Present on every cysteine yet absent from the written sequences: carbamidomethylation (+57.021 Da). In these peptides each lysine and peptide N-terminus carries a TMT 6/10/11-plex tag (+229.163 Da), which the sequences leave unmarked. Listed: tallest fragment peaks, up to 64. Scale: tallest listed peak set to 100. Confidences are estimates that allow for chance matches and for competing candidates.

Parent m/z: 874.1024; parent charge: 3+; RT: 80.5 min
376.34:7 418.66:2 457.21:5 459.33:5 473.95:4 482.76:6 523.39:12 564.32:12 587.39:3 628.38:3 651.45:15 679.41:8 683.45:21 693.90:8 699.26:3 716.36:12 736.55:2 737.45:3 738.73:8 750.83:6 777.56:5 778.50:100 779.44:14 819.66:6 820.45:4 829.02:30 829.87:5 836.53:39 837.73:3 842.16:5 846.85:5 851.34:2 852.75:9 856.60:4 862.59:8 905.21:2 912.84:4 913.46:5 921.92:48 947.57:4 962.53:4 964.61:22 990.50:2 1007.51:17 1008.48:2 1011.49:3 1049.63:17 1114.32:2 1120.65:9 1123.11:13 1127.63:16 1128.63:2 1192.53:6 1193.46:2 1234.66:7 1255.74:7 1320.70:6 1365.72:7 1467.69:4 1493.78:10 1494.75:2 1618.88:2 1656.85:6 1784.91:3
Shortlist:
#1 TSNFVPSSANMQYQGQQM[+15.9949]K - 0.99
Calculated mass: 2619.2827 Da | Precursor error: +1.0 ppm | Share of listed intensity explained: 71% | Bonds covered: 13 of 18 | Protein match: RNA-binding protein 33 (RBM33, Q96EV2) | Location: 890-908 | Organism: Homo sapiens
Ions assigned: 778.50 (b5), 921.92 (y14++ or b15++), 836.53 (y5), 829.02 (b13++), 964.61 (y6), 683.45 (b11++), 1049.63 (b8), 1127.63 (y7), 651.45 (y3), 1123.11 (b18++), 523.39 (y2), 564.32 (y7++), 1493.78 (b12), 1120.65 (b9), 679.41 (b4), 693.90 (y9++), 1365.72 (b11), 1234.66 (b10), 1255.74 (y8), 376.34 (y1), 750.83 (y10++), 1656.85 (b13), 947.57 (y6-NH3), 962.53 (b7), 628.38 (y8++), 1784.91 (b14), 837.73 (y5 iso1), 1128.63 (y7 iso1), 1494.75 (b12 iso1)

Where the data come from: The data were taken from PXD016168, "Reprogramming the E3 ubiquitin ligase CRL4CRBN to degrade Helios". The sample under study is from Homo sapiens. Sample conditions: run type: fraction series; strain: Jurkat; material: cells; health: T-cell acute lymphoblastic leukemia cell line; time: 4 hours; tmt channels: vehicle (DMSO) x3, ALV1 1 µM, ALV2 1 µM; fraction: 14. Proteins were digested with trypsin. Acquisition: CID on Orbitrap Fusion Lumos. Low-resolution MS/MS; allow 0.5 m/z on fragment masses.